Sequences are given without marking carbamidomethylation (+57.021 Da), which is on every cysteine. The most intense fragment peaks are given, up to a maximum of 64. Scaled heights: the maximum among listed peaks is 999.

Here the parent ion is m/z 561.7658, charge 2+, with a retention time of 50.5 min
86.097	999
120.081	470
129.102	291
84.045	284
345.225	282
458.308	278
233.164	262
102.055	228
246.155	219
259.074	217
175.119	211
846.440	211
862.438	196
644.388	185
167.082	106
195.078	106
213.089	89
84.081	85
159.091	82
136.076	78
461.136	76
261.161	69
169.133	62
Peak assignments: {"imm. E-H2O": 84.045, "imm. L/I": 86.097, "a1": 102.055, "imm. W": 159.091, "y1": 175.119, "b2-CH4SO": 213.089, "y2": 246.155, "b2-H2O": 259.074, "y3": 345.225, "y4": 458.308, "b4-H2O": 461.136, "y5": 644.388, "y7": 846.440}
First choice: EM(ox)SDWLVAR
Estimated probability: 99%
Mods: oxidation on M2
Chemical formula: C48H75N13O16S
Precursor mass error: -0.4 ppm
Explained intensity: 66%
Backbone bonds with an ion: 6 of 8
Protein: Argininosuccinate synthase (argG, A0ACD4B6H0)
Position in protein: 171-179
Stretches of unproven order: E1-M2, S3-D4

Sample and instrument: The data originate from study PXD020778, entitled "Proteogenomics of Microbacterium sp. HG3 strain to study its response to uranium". The sample originates from Microbacterium sp. Recorded for this sample: strain: HG3. Proteins were proteolysed with trypsin. MS instrument: Q Exactive HF.